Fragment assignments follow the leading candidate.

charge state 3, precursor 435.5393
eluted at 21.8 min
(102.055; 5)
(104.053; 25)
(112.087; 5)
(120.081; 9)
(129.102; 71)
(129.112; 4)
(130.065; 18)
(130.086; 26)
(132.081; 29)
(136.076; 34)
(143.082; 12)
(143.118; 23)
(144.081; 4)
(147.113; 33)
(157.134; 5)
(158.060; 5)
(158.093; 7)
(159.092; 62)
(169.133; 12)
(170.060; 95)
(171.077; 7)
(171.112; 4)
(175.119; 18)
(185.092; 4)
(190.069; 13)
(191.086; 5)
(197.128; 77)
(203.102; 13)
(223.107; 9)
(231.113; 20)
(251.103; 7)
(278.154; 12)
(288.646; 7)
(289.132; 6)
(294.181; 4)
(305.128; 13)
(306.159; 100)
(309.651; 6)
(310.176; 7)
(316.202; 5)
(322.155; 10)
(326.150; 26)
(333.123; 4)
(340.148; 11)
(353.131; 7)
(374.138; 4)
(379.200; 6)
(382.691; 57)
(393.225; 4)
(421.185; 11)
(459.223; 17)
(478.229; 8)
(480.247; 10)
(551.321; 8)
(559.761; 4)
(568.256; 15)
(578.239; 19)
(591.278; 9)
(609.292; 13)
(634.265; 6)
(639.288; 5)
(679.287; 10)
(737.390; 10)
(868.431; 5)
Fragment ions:
147.113: y1
278.154: y2
379.200: y3
480.247: y4
609.292: y5
737.390: y6
868.431: y7
478.229: y8²⁺
559.761: y9²⁺
129.102: y1-H2O
130.086: y1-NH3
591.278: y5-H2O
679.287: b5-NH3
340.148: b5-NH3²⁺
322.155: a2
102.055: E immonium
104.053: M immonium
136.076: Y immonium
159.092: W immonium
Putative peptide: WYSMKETTMK
Conf.: 0.99
Alternatives: none close
Modified residues: none; Formula: C58H89N13O17S2; Calculated mass: 1303.5941 Da; Precursor mass error: +1.5 ppm; Cleavages seen: 9 of 9; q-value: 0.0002; Precursor neutral mass: 1303.596 Da

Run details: Sample organism: Salmo salar. The peptides result from digestion with trypsin. Fragmentation: HCD; instrument: Q Exactive.